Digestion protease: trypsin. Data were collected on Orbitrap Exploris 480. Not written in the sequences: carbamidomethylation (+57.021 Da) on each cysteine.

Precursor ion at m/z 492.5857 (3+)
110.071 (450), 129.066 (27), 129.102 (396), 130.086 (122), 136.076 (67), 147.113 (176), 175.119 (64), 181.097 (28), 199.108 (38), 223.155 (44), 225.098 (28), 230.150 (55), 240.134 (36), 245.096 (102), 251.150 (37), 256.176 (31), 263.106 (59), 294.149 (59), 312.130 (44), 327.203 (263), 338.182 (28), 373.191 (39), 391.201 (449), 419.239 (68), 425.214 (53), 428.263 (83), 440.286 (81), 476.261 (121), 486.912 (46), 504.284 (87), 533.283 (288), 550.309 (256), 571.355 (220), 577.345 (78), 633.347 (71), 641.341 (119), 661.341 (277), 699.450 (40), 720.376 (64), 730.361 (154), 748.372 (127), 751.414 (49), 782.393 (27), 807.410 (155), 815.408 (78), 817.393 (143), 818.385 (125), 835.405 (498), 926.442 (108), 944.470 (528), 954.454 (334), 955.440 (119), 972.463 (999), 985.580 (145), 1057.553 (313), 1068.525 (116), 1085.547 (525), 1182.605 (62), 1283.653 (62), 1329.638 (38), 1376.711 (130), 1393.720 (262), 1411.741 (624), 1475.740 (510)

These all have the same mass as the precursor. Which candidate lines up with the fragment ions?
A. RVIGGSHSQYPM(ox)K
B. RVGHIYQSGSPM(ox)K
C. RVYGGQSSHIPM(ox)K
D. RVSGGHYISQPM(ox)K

RVYGGQSSHIPM(ox)K, labeled C.

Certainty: 99%
Peak annotations: b9 (972.463), a9 (944.470), b10 (1085.547), prec (1475.740), b8 (835.405), immonium H (110.071), y3 (391.201), y1-H2O (129.102), b9-H2O (954.454), a10 (1057.553), b5 (533.283), b6 (661.341), y3-CH4SO (327.203), y1 (147.113), a8 (807.410), b7-H2O (730.361), b8-H2O (817.393), b7 (748.372), b8-NH3 (818.385), y1-NH3 (130.086), b4 (476.261), y5 (641.341), b9-NH3 (955.440), b10-NH3 (1068.525), y8-NH3 (926.442), int. PM(ox) (245.096), y4 (504.284), y4-CH4SO (440.286), y7 (815.408), y5-CH4SO (577.345), a6 (633.347), b3 (419.239), immonium Y (136.076), a7 (720.376), b11 (1182.605), y2 (294.149), y2-CH4SO (230.150), int. SSHI (425.214), y7-CH4SO (751.414), prec-NH3^3+ (486.912), int. HI-CO (223.155), int. SSH (312.130), y3-H2O (373.191), b12 (1329.638), int. HI (251.150), b2 (256.176), int. SHI (338.182), int. SH (225.098)